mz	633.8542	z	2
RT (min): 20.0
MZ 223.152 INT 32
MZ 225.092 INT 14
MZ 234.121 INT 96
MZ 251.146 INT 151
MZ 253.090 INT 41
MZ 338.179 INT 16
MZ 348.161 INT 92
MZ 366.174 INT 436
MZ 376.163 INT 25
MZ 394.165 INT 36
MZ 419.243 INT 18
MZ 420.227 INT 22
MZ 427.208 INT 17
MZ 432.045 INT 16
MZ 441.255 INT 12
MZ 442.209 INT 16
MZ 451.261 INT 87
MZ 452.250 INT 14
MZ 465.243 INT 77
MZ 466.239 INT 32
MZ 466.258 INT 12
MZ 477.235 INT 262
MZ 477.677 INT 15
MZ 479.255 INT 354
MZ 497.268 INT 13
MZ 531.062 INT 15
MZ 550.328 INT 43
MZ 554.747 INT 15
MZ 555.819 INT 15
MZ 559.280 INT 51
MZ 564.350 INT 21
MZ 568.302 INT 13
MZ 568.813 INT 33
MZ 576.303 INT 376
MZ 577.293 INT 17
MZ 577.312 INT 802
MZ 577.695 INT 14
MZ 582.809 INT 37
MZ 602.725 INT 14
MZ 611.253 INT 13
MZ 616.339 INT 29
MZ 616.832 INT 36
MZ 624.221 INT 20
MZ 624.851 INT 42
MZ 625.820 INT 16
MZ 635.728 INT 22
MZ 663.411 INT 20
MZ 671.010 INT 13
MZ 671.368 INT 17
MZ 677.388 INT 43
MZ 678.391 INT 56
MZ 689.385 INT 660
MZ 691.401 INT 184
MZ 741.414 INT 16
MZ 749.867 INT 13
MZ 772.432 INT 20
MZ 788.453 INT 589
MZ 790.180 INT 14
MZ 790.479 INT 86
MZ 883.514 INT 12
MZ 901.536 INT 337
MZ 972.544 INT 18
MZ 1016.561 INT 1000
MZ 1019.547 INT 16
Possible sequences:
* IHDIVLVGGSTR	tentative, 50%
* IHDLVLVGGSTR	tentative, 50%
Neutral mass: 1265.694 Da
Matched peaks (top candidate): 1016.56 y10 | 577.31 y11^2+ | 689.39 y7 | 788.45 y8 | 366.17 b3 | 576.30 y6 | 479.26 b4 | 901.54 y9 | 477.24 y5 | 691.40 b6 | 251.15 b2 | 348.16 b3-18 | 451.26 a4 | 790.48 b7 | 465.24 int(HDIV) | 559.28 y6-17 | 624.85 p-18^2+ | 253.09 int(HD) | 223.15 a2 | 663.41 a6 | 338.18 a3 | 568.30 y11-18^2+

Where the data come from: Recorded for this sample: organism: Macaca fascicularis; material: sperm. The protein sample was treated with trypsin for digestion. Acquired on timsTOF Pro.